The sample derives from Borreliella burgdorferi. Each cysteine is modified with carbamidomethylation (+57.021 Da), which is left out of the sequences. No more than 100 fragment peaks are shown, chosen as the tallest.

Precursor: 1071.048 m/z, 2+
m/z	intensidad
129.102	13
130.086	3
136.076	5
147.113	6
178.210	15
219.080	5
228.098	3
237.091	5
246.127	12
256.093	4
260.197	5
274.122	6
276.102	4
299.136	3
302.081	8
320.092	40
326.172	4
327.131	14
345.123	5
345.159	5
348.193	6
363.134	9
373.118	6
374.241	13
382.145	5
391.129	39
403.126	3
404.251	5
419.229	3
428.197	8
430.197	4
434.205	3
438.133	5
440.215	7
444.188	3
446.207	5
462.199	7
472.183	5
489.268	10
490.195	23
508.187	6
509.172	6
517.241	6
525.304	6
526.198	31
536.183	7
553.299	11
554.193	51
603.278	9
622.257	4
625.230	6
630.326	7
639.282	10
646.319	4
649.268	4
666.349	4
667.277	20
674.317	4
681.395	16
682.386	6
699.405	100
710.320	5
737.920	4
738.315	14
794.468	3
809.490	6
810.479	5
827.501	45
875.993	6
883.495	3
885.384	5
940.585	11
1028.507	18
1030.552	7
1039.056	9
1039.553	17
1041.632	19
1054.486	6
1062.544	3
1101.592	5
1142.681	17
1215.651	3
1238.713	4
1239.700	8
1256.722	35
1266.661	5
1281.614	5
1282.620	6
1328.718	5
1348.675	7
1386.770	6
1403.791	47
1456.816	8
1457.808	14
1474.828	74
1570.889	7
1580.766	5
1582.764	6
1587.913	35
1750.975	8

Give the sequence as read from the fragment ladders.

The neutral mass is 2140.081 Da for the 2+ precursor at m/z 1071.048.

With water plus a proton (19.018) as the starting point, the y ladder from the C-terminus reads:
y1 147.113: +128.095 = K
y2 260.197: +113.084 = L/I
y3 374.241: +114.044 = N
y4 489.268: +115.027 = D
y6 699.405: +210.137 = possibly L/I + P (order not shown)
y7 827.501: +128.096 = K
y8 940.585: +113.084 = L/I
y9 1041.632: +101.047 = T
y10 1142.681: +101.049 = T
y11 1256.722: +114.041 = N
y12 1403.791: +147.069 = F
y13 1474.828: +71.037 = A
y14 1587.913: +113.085 = L/I
y15 1750.975: +163.062 = Y
Whole peptide (MH+) minus the last y ion: 390.11 = unidentified residues

b series, N-terminal residue first, counted from a proton (1.007):
b? 320.092: +319.085 = unidentified residues
b? 391.129: +71.037 = A
b? 554.193: +163.064 = Y
b? 667.277: +113.084 = L/I
b? 738.315: +71.038 = A
b? 885.384: +147.069 = F

Sequence with mass gaps: <gap 319.085>AYLAFNTTLK<gap 210.137>DNLK. L = Leu or Ile.

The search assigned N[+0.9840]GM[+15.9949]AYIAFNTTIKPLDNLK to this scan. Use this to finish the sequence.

Gap 319.085 -> N[+0.9840]GM[+15.9949] (319.084)
Gap 210.137 -> PL (210.137)
Its calculated mass is 2140.087 Da, and the precursor gives 2140.081.

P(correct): 99%
Ion assignments: y1-H2O (129.102); y1-NH3 (130.086); imm. Y (136.076); y1 (147.113); internal M[+15.9949]A (219.080); b3-CH4SO (256.093); y2 (260.197); internal GM[+15.9949]A (276.102); b3-H2O (302.081); b3 (320.092); internal PLD (326.172); b4-CH4SO (327.131); internal AYI (348.193); a4 (363.134); b4-H2O (373.118); y3 (374.241); internal M[+15.9949]AY (382.145); b4 (391.129); internal AYIA (419.229); internal AFNT (434.205); internal PLDN (440.215); y4 (489.268); b5-CH4SO (490.195); a5 (526.198); b5-H2O (536.183); internal PLDNL (553.299); b5 (554.193); b6-CH4SO (603.278); a6 (639.282); b6-H2O (649.268); b6 (667.277); b7-CH4SO (674.317); y6-H2O (681.395); y6 (699.405); a7 (710.320); y13 2+ (737.920); b7 (738.315); y14 2+ (794.468); y7-H2O (809.490); y7-NH3 (810.479); y7 (827.501); y15 2+ (875.993); b8 (885.384); y8 (940.585); p-CH4SO 2+ (1039.056); p-CH4SO 2+ iso1 (1039.553); y9 (1041.632); p-NH3 2+ (1062.544); y10 (1142.681); y11-H2O (1238.713); y11-NH3 (1239.700); y11 (1256.722); y12-NH3 (1386.770); y12 (1403.791); y13-H2O (1456.816); y13-NH3 (1457.808); y13 (1474.828); y14-NH3 (1570.889); y14 (1587.913); y15 (1750.975)